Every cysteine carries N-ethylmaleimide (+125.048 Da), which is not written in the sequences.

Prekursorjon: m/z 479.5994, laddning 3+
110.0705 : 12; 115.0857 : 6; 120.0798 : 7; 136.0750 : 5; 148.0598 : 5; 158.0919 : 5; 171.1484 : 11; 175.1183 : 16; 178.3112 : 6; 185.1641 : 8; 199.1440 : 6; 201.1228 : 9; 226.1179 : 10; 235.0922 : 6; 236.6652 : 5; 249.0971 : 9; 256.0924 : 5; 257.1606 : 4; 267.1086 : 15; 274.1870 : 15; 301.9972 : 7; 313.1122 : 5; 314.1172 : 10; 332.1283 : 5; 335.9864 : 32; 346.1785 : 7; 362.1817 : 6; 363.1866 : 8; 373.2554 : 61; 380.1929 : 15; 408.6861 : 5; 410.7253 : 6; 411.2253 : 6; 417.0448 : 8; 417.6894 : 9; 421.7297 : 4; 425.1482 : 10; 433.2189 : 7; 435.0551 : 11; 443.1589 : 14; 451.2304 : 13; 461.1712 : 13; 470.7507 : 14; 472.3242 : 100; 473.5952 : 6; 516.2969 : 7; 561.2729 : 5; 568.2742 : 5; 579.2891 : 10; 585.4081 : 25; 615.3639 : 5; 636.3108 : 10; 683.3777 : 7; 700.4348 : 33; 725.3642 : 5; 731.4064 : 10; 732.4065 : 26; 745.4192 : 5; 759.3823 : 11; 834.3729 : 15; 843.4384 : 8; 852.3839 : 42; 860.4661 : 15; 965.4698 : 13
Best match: EHIAQGTDIVVVR
Confidence: 0.99
Could also be: nothing close
Modifications: none; Chemical formula: C62H105N19O20; Error: -1.4 ppm; Explained intensity: 60%; Bond coverage: 11 of 12; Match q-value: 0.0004; Precursor neutral mass: 1435.776 Da; Order not shown by the fragments: E1-H2
Matched peaks: {"y1 +R": 175.1183, "y2 +V": 274.1870, "y3 +V": 373.2554, "y4 +V": 472.3242, "y4++": 236.6652, "y5 +I": 585.4081, "y6 +D": 700.4348, "b2 +EH": 267.1086, "b3 +I": 380.1929, "b4 +A": 451.2304, "b4++": 226.1179, "b5 +Q": 579.2891, "b6 +G": 636.3108, "b8 +TD": 852.3839, "b9 +I": 965.4698, "y1-NH3": 158.0919, "y2-NH3": 257.1606, "b2-H2O": 249.0971, "b3-H2O": 362.1817, "b4-H2O": 433.2189, "b5-H2O": 561.2729, "b8-H2O": 834.3729, "b8-H2O++": 417.6894, "prec-H2O+++": 473.5952, "int VV-CO": 171.1484, "int VV": 199.1440, "immonium H": 110.0705}

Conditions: The study's record names Yarrowia lipolytica and Rhodotorula toruloides. Experimental condition: strain: IFO0880; material: cells; method: label-free data-dependent acquisition, Orbitrap Fusion Lumos. Protein cleavage by trypsin. Peptide fragmentation: HCD.